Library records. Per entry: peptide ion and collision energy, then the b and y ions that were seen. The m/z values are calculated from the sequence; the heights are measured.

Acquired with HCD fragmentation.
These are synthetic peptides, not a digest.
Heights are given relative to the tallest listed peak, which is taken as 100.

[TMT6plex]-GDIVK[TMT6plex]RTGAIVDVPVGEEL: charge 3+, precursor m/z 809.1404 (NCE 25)
132.102 : 4.8 y1
261.145 : 9.5 y2
390.187 : 2.4 y3
402.219 : 6.0 b2
447.209 : 4.8 y4
643.330 : 38.1 y6
678.922 : 2.4 b9^2
735.464 : 4.8 b10^2
742.398 : 16.7 y7
784.998 : 7.1 b11^2
842.512 : 100.0 b12^2
892.046 : 79.8 b13^2
940.572 : 4.8 b14^2
990.106 : 32.2 b15^2
1012.601 : 3.6 y17^2
1018.617 : 10.7 b16^2
1070.115 : 1.2 y18^2
1083.138 : 23.8 b17^2
1147.660 : 4.8 b18^2

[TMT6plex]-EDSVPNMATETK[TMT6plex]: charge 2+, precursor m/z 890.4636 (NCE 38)
359.213 : 23.0 b1
376.276 : 31.0 y1
474.240 : 82.0 b2
477.323 : 41.0 y2
561.272 : 100.0 b3
606.366 : 16.0 y3
660.340 : 66.0 b4
707.414 : 22.0 y4
757.393 : 2.0 b5
778.451 : 14.0 y5
871.436 : 10.0 b6
909.491 : 8.0 y6
1002.476 : 5.0 b7
1023.534 : 4.0 y7
1073.513 : 4.0 b8
1120.587 : 43.0 y8
1174.561 : 1.0 b9
1219.655 : 2.0 y9
1303.604 : 2.0 b10
1306.687 : 4.0 y10
1421.714 : 1.0 y11

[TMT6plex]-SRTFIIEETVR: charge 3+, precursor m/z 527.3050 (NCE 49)
175.119 : 100.0 y1
237.155 : 18.0 b2^2
274.187 : 16.0 y2
287.679 : 11.0 b3^2
317.202 : 10.0 b1
361.213 : 19.0 b4^2
375.235 : 25.0 y3
417.755 : 21.0 b5^2
473.303 : 4.0 b2
474.297 : 19.0 b6^2
504.278 : 25.0 y4
538.819 : 34.0 b7^2
603.340 : 10.0 b8^2
632.356 : 6.0 y10^2
633.320 : 29.0 y5
703.398 : 4.0 b10^2
721.419 : 6.0 b4
746.404 : 25.0 y6
834.503 : 9.0 b5
859.488 : 8.0 y7
947.588 : 1.0 b6
1006.557 : 5.0 y8
1076.630 : 3.0 b7
1107.604 : 3.0 y9
1205.673 : 1.0 b8

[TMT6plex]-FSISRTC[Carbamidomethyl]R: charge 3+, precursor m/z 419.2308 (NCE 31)
175.119 : 28.8 y1
218.602 : 2.7 y3^2
296.653 : 2.7 y4^2
335.150 : 12.3 y2
340.169 : 4.1 y5^2
377.239 : 21.9 b1
396.711 : 1.4 y6^2
410.748 : 16.4 b5^2
436.197 : 38.4 y3
440.227 : 19.2 y7^2
461.271 : 4.1 b6^2
464.271 : 100.0 b2
541.287 : 21.9 b7^2
577.355 : 26.0 b3
879.447 : 1.4 y7

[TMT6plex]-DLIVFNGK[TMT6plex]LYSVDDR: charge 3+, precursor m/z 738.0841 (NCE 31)
175.119 : 41.0 y1
290.146 : 100.0 y2
345.197 : 13.0 b1
405.173 : 2.0 y3
458.281 : 11.0 b2
504.241 : 1.0 y4
571.365 : 16.0 b3
591.273 : 3.0 y5
612.843 : 2.0 y8^2
641.354 : 5.0 y9^2
670.434 : 14.0 b4
673.416 : 13.0 b8^2
698.375 : 5.0 y10^2
729.958 : 15.0 b9^2
754.337 : 5.0 y6
771.909 : 6.0 y11^2
811.490 : 9.0 b10^2
817.502 : 4.0 b5
821.444 : 9.0 y12^2
855.006 : 4.0 b11^2
867.421 : 2.0 y7
877.986 : 6.0 y13^2
904.540 : 3.0 b12^2
931.545 : 2.0 b6
934.528 : 7.0 y14^2
962.053 : 71.0 b13^2
988.567 : 1.0 b7
1019.567 : 21.0 b14^2

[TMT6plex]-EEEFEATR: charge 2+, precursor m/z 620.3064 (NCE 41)
175.119 : 69.0 y1
276.167 : 9.0 y2
312.161 : 5.0 y5^2
347.204 : 42.0 y3
359.213 : 22.0 b1
476.246 : 8.0 y4
488.255 : 30.0 b2
617.298 : 100.0 b3
623.315 : 32.0 y5
752.357 : 23.0 y6
764.366 : 69.0 b4
881.400 : 33.0 y7
893.409 : 96.0 b5
964.446 : 28.0 b6

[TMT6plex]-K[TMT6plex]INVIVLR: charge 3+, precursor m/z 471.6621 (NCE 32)
175.119 : 67.5 y1
288.203 : 5.0 y2
294.218 : 22.5 b1^2
350.760 : 12.5 b2^2
387.271 : 5.0 y3
407.781 : 35.0 b3^2
457.315 : 65.0 b4^2
500.355 : 20.0 y4
513.857 : 97.5 b5^2
563.392 : 100.0 b6^2
587.428 : 2.5 b1
599.424 : 10.0 y5
619.934 : 27.5 b7^2
713.467 : 15.0 y6
826.551 : 15.0 y7
1026.708 : 2.5 b5